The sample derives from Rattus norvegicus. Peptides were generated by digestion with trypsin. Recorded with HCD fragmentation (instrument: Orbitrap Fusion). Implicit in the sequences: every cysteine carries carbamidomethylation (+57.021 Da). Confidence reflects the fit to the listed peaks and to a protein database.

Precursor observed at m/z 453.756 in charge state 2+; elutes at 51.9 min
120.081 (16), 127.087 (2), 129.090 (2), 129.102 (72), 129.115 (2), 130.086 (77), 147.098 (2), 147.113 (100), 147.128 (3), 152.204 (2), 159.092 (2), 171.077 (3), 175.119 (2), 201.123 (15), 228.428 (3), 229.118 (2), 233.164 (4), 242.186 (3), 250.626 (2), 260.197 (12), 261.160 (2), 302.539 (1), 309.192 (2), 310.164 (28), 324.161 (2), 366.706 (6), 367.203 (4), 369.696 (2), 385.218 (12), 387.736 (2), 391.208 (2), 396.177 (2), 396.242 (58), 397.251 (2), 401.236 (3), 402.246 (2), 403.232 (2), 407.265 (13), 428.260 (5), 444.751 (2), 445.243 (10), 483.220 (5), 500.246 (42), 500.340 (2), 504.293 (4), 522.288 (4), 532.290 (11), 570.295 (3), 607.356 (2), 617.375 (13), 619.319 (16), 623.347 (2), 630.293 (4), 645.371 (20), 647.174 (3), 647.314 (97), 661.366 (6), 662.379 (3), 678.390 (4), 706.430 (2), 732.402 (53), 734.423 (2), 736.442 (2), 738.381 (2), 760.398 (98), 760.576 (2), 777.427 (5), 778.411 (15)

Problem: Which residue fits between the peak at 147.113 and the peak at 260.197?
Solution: The spacing of 113.084 matches leucine or isoleucine (L/I), whose residue mass is 113.084.

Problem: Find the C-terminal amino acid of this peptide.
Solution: K = lysine.

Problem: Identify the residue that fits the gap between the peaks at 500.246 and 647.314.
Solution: The gap amounts to 147.068; the matching residue is phenylalanine (F) at residue mass 147.068.

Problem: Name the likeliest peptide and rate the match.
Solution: DLRDFLK (0.99)

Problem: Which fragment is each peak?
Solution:
- y1, 147.113
- y2, 260.197
- y3, 407.265
- y4, 522.288
- y5, 678.390
- y6++, 396.242
- b2, 229.118
- b3, 385.218
- b4, 500.246
- b4++, 250.626
- b5, 647.314
- b5++, 324.161
- b6, 760.398
- y1-H2O, 129.102
- y1-NH3, 130.086
- y2-H2O, 242.186
- y5-NH3, 661.366
- b4-NH3, 483.220
- b5-NH3, 630.293
- a2, 201.123
- a5, 619.319
- a6, 732.402
- p-H2O++, 444.751
- p-NH3++, 445.243
- internal FL-CO, 233.164
- internal FL, 261.160
- internal LRDF, 532.290
- imm F, 120.081
- imm R, 129.115

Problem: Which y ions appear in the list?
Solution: y1, y2, y3, y4, y5 and y6.

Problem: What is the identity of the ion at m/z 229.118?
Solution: The ion b2 accounts for m/z 229.118: the first 2 residues (DL), charge 1+.

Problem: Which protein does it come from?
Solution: Collagen alpha-3(VI) chain (Col6a3, A0A8I6AHL9), residues 2570 to 2576 (other genes whose proteins hold it: 1).